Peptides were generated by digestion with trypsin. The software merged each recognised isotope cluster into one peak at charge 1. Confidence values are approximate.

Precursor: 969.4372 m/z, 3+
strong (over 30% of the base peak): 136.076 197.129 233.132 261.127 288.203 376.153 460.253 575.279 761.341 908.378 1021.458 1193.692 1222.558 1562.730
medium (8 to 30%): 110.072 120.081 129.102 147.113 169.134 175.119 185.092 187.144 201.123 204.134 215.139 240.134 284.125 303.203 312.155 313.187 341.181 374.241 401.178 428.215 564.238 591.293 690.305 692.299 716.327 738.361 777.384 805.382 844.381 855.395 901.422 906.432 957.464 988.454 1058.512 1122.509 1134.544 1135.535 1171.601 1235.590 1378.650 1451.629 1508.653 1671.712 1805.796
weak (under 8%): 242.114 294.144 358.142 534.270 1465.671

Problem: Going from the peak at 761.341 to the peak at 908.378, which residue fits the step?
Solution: A difference of 147.037 is observed; it matches methionine (M) with oxidation, residue mass 147.035.

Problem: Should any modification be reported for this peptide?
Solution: Yes, record oxidation on M18 and deamidation on N21.

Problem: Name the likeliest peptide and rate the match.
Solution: REDYQLTDISDDGYLTLM(+15.99)ADN(+0.98)GDLR (confidence 99%)

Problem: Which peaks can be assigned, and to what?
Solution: 136.076 (Y immonium), 175.119 (y1), 187.144 (internal-LT-CO), 197.129 (internal-LT-H2O), 201.123 (internal-IS), 215.139 (internal-LT), 233.132 (internal-LM(+15.99)-CO), 261.127 (internal-LM(+15.99)), 288.203 (y2), 401.178 (b3), 460.253 (y4), 564.238 (b4), 575.279 (y5), 690.305 (y6), 692.299 (b5), 761.341 (y7), 777.384 (a6), 805.382 (b6), 844.381 (y8-CH4SO), 906.432 (b7), 908.378 (y8), 957.464 (y9-CH4SO), 1021.458 (b8), 1058.512 (y10-CH4SO), 1122.509 (y10), 1134.544 (b9), 1171.601 (y11-CH4SO), 1235.590 (y11), 1451.629 (b12), 1508.653 (b13), 1671.712 (b14)

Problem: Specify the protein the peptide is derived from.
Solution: Eukaryotic translation initiation factor 5A (eIF-5A, P62925, Spodoptera frugiperda), residues 88 to 112.

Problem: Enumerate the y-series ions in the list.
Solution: y1, y2, y4, y5, y6, y7, y8, y10 and y11.